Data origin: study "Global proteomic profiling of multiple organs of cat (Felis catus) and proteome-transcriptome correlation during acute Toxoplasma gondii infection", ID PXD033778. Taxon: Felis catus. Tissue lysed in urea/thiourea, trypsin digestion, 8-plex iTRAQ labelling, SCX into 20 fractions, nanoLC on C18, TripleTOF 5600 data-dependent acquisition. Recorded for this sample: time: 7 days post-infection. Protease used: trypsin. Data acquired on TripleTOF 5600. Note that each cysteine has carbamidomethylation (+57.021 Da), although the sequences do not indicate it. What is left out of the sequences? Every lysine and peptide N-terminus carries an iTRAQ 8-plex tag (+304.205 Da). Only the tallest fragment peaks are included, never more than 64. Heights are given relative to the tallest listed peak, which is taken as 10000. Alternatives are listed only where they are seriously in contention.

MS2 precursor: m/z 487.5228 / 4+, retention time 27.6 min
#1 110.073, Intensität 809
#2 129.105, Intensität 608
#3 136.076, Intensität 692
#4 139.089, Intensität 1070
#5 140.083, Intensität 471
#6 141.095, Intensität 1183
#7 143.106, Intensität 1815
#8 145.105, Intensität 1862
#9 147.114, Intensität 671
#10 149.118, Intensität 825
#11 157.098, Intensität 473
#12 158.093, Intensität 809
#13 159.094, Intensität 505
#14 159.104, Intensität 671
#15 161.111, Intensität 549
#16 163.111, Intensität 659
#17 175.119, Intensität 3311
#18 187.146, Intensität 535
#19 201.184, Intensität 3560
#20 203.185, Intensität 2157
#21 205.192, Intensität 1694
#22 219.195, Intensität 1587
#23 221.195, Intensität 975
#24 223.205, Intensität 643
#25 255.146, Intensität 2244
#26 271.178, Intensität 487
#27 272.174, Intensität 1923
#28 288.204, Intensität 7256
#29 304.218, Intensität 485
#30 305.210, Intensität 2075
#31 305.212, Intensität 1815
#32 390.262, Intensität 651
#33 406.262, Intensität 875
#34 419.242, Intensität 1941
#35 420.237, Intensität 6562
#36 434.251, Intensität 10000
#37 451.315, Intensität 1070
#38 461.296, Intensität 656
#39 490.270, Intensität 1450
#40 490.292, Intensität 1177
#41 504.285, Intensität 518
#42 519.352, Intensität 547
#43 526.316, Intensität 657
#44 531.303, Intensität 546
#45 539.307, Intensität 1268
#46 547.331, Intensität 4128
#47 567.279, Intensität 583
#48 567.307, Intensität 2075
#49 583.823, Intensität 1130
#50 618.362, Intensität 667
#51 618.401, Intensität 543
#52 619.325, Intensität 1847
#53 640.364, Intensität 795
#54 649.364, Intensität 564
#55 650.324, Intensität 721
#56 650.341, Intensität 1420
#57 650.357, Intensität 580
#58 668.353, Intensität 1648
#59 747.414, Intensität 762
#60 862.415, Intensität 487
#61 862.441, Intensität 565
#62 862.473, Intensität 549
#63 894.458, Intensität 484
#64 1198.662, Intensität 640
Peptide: DFTIDKEAFPR
Match probability: 99%
Mods: only the fixed ones
Share of listed intensity explained: 33%
Cleavages seen: 10 of 10
From protein: Maltase (A0ABI7Z2L3)
Neutral mass: 1946.062 Da
Peak labels: y1-NH3+ at 158.093; y1+ at 175.119; y2-NH3+ at 255.146; y2+ at 272.174; cleaved tag at 305.212; y3+ at 419.242; b1+ at 420.237; y4+ at 490.270; y6++ at 526.316; a2+ at 539.307; b2+ at 567.307; y7++ at 583.823; y5+ at 619.325; y8++ at 640.364; b3-H2O+ at 650.341; b3+ at 668.353